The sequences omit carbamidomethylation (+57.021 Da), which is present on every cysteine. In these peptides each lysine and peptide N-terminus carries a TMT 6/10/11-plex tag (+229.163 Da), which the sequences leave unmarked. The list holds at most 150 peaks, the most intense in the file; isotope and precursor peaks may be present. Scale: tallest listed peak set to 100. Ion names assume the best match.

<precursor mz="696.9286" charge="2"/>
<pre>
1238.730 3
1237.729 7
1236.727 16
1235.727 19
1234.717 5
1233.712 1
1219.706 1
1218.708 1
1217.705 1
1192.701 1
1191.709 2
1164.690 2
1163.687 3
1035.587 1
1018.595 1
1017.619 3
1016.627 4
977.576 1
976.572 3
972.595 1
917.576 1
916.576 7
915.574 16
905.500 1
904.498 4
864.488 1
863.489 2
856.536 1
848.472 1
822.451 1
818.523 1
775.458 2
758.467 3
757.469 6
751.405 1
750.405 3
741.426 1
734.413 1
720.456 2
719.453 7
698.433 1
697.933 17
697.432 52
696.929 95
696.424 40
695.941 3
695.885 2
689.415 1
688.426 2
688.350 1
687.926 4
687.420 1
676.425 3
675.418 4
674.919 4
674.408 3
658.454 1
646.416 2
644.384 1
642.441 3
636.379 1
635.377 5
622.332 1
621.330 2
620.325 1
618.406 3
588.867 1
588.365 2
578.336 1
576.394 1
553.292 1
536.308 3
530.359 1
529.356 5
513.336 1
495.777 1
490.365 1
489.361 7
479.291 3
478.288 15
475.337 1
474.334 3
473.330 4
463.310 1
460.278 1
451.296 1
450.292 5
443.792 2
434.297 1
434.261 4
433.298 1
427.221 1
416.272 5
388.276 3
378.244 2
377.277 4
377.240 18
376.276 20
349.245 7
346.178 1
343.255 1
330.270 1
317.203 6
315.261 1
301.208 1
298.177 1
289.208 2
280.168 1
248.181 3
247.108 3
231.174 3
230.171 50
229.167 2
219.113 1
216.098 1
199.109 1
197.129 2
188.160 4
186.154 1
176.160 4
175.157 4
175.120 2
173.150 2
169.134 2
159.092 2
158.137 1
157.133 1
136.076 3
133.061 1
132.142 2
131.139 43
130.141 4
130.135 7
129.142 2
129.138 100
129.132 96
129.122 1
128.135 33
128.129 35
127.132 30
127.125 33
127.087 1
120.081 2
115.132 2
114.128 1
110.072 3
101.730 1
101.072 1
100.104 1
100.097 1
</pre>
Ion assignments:
376.28,y1 +K
489.36,y2 +L
618.41,y3 +E
719.45,y4 +T
818.52,y5 +V
915.57,y6 +P
1016.63,y7 +T
377.24,b1 +F
478.29,b2 +T
674.41,b4 +PV
775.46,b5 +T
904.50,b6 +E
460.28,b2-H2O
349.25,a1
450.29,a2
646.42,a4
687.93,precursor-H2O++
696.93,precursor++
280.17,int(TPV-H2O)
298.18,int(TPV)
427.22,int(PVTE)
120.08,immonium F
230.17,tag ion
127.13,reporter ion
127.13,reporter ion
128.13,reporter ion
128.14,reporter ion
129.13,reporter ion
129.14,reporter ion
129.14,reporter ion
130.14,reporter ion
130.14,reporter ion
131.14,reporter ion
132.14,reporter ion 13C
231.17,tag ion 13C
377.28,y1 13C
378.24,b1 13C
451.30,a2 13C
479.29,b2 13C
490.37,y2 13C
688.43,precursor-H2O++ 13C
697.43,precursor++ 13C
697.93,precursor++ 13C2
698.43,precursor++ 13C3
720.46,y4 13C
905.50,b6 13C
916.58,y6 13C
917.58,y6 13C2
Ranked matches:
1. FTPVTELK | 0.99
PTMs: only the fixed ones | Chemical formula: C60[13C]8H111N11[15N]2O17 | Calculated mass: 1391.8430 Da | Matched intensity: 73% | Organism: Oreochromis niloticus | Measured neutral mass: 1391.843 Da | Specificity: one end was not made by the enzyme

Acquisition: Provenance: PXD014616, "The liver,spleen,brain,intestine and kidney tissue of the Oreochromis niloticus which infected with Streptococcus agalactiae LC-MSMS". The sample is from Oreochromis niloticus niloticus. Tissue lysis in urea/SDS, reduction, alkylation, trypsin digestion, TMT labelling, pooling, high-pH reversed-phase fractionation, then nanoLC C18 with Q Exactive MS/MS (m/z 350-1300). Digestion of the proteins employed trypsin. MS instrument: Q Exactive | fragmentation: HCD.